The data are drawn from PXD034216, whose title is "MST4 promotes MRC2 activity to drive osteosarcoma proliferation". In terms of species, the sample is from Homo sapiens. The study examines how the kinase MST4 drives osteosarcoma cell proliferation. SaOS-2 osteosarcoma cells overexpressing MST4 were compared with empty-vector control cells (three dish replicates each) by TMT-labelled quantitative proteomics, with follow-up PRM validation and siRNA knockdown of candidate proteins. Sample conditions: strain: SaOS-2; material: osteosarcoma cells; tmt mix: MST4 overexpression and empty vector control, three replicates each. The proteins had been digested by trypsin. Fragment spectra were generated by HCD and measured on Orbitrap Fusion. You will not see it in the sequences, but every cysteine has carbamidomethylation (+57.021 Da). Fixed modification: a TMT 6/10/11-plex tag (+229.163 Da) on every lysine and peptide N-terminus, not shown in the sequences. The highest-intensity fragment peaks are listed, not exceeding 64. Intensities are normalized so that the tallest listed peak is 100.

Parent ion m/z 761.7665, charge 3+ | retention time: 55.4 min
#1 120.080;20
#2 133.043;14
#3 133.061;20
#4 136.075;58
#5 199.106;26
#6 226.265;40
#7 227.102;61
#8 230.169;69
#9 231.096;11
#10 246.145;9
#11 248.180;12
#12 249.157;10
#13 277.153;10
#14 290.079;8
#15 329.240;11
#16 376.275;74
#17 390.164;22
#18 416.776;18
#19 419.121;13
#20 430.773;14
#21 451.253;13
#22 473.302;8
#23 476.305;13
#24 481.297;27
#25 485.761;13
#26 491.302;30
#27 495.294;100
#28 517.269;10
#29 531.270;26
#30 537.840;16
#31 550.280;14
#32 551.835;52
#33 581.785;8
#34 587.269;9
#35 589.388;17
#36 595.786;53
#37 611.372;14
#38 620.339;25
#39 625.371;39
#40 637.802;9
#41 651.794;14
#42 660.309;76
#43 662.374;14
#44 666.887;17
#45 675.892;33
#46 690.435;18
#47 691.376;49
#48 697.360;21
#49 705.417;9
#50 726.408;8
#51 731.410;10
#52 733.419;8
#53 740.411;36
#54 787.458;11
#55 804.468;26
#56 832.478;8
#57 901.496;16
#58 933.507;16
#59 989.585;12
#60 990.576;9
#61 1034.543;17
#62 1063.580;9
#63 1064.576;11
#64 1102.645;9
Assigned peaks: 376.275 -> y1, 491.302 -> y2, 620.339 -> y3, 691.376 -> y4, 804.468 -> y5, 933.507 -> y6, 1034.543 -> y7, 430.773 -> b3 2+, 989.585 -> b4, 495.294 -> b4 2+, 551.835 -> b5 2+, 625.371 -> b6 2+, 675.892 -> b7 2+, 740.411 -> b8 2+, 832.478 -> b10 2+, 666.887 -> b7-H2O 2+, 731.410 -> b8-H2O 2+, 120.080 -> immonium F, 133.043 -> immonium C(cam), 230.169 -> intact tag
Sequence: KCLELFTELAEDK (0.99)
PTMs: only the fixed ones; Calculated mass: 2282.2801 Da; Mass error: -1.0 ppm; Matched intensity: 45%; Protein match: Heat shock protein HSP 90-alpha (HSP90AA1, P07900); Residues: 419-431; Organism: Homo sapiens